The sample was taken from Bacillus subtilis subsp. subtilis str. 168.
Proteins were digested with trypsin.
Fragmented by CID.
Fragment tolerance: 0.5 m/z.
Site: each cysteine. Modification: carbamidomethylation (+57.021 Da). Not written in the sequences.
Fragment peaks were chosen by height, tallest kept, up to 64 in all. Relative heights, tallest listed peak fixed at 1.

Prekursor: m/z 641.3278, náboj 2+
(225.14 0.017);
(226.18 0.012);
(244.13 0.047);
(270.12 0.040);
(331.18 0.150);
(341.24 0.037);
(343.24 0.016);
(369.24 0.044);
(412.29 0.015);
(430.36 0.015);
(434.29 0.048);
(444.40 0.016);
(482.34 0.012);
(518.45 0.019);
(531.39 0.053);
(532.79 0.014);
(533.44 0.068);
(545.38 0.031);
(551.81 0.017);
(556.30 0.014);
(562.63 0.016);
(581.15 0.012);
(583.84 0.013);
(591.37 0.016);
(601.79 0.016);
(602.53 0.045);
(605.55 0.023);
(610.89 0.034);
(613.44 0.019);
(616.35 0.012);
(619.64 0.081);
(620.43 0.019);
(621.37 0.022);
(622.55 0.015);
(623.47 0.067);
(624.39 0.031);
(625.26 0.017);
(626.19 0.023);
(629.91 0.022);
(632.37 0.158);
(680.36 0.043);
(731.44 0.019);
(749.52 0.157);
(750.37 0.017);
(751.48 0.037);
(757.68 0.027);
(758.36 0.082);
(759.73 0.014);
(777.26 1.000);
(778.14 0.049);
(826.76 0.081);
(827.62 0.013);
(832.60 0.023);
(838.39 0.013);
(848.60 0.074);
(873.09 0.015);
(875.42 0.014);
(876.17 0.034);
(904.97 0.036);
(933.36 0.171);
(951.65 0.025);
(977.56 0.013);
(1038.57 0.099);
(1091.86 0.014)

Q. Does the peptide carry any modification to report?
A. Yes, namely carbamylation on the N-terminus.

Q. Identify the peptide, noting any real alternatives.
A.
1) [+43.0058]-FNEVFASLSPK (prob. 90%)

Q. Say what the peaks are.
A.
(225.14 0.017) [unassigned];
(226.18 0.012) [unassigned];
(244.13 0.047) [y2];
(270.12 0.040) [unassigned];
(331.18 0.150) [y3];
(341.24 0.037) [unassigned];
(343.24 0.016) [unassigned];
(369.24 0.044) [unassigned];
(412.29 0.015) [unassigned];
(430.36 0.015) [unassigned];
(434.29 0.048) [b3];
(444.40 0.016) [unassigned];
(482.34 0.012) [unassigned];
(518.45 0.019) [unassigned];
(531.39 0.053) [y5];
(532.79 0.014) [unassigned];
(533.44 0.068) [b4];
(545.38 0.031) [unassigned];
(551.81 0.017) [unassigned];
(556.30 0.014) [unassigned];
(562.63 0.016) [unassigned];
(581.15 0.012) [unassigned];
(583.84 0.013) [unassigned];
(591.37 0.016) [unassigned];
(601.79 0.016) [unassigned];
(602.53 0.045) [y6];
(605.55 0.023) [unassigned];
(610.89 0.034) [unassigned];
(613.44 0.019) [unassigned];
(616.35 0.012) [unassigned];
(619.64 0.081) [unassigned];
(620.43 0.019) [unassigned];
(621.37 0.022) [unassigned];
(622.55 0.015) [unassigned];
(623.47 0.067) [unassigned];
(624.39 0.031) [unassigned];
(625.26 0.017) [unassigned];
(626.19 0.023) [unassigned];
(629.91 0.022) [unassigned];
(632.37 0.158) [precursor-H2O++];
(680.36 0.043) [b5];
(731.44 0.019) [unassigned];
(749.52 0.157) [y7];
(750.37 0.017) [y7 iso1];
(751.48 0.037) [b6];
(757.68 0.027) [unassigned];
(758.36 0.082) [unassigned];
(759.73 0.014) [unassigned];
(777.26 1.000) [unassigned];
(778.14 0.049) [unassigned];
(826.76 0.081) [unassigned];
(827.62 0.013) [unassigned];
(832.60 0.023) [unassigned];
(838.39 0.013) [unassigned];
(848.60 0.074) [y8];
(873.09 0.015) [unassigned];
(875.42 0.014) [unassigned];
(876.17 0.034) [unassigned];
(904.97 0.036) [unassigned];
(933.36 0.171) [unassigned];
(951.65 0.025) [b8];
(977.56 0.013) [unassigned];
(1038.57 0.099) [b9];
(1091.86 0.014) [unassigned]

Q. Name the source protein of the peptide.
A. Bifunctional riboflavin kinase/FMN adenylyltransferase (ribC, P54575), residues 98 to 108.

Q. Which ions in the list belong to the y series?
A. y2, y3, y5, y6, y7 and y8.